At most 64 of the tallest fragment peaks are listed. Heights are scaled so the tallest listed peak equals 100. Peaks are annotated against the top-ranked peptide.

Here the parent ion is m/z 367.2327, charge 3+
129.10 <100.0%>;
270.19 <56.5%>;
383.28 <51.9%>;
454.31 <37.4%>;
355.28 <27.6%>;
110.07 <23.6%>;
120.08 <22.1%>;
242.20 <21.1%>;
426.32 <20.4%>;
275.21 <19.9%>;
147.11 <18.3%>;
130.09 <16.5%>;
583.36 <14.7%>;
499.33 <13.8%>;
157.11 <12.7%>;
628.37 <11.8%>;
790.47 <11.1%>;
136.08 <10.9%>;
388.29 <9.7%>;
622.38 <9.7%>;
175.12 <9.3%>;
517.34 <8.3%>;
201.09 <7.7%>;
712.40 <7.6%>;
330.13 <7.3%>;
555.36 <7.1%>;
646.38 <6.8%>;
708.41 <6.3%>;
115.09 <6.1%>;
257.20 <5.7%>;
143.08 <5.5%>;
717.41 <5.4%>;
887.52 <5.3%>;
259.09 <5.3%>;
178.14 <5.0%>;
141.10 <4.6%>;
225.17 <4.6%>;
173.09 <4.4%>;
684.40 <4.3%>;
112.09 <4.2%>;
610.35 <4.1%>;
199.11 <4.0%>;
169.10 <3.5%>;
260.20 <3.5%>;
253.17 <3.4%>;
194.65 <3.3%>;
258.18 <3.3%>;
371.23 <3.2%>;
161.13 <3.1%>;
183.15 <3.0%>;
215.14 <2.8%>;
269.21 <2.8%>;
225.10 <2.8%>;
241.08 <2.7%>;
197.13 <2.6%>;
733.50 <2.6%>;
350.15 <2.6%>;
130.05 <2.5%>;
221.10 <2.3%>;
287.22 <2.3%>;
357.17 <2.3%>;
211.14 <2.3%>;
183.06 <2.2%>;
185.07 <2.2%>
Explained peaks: 147.11 y1 +K, 275.21 y2 +K, 388.29 y3 +L, 194.65 y3²⁺, 517.34 y4 +E, 646.38 y5 +E, 717.41 y6 +A, 270.19 b2 +RI, 383.28 b3 +I, 454.31 b4 +A, 583.36 b5 +E, 712.40 b6 +E, 129.10 y1-H2O, 130.09 y1-NH3, 257.20 y2-H2O, 258.18 y2-NH3, 499.33 y4-H2O, 628.37 y5-H2O, 253.17 b2-NH3, 242.20 a2, 355.28 a3, 426.32 a4, 555.36 a5, 684.40 a6, 173.09 internal AE-CO, 201.09 internal AE, 241.08 internal EE-H2O, 259.09 internal EE, 330.13 internal AEE, 371.23 internal ELK, 112.09 immonium R-NH3
Peptide: RIIAEELKK - high
Modifications: none; Bonds covered: 7 of 8; Organism: Spodoptera frugiperda; Neutral mass: 1098.676 Da

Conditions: Species in the dataset: Spodoptera frugiperda and Trichoplusia ni. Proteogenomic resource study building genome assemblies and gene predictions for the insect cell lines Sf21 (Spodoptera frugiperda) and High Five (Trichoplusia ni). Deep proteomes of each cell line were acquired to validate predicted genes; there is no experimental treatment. Proteins were proteolysed with trypsin. Fragments with a clear isotope pattern were recalculated as singly charged ions.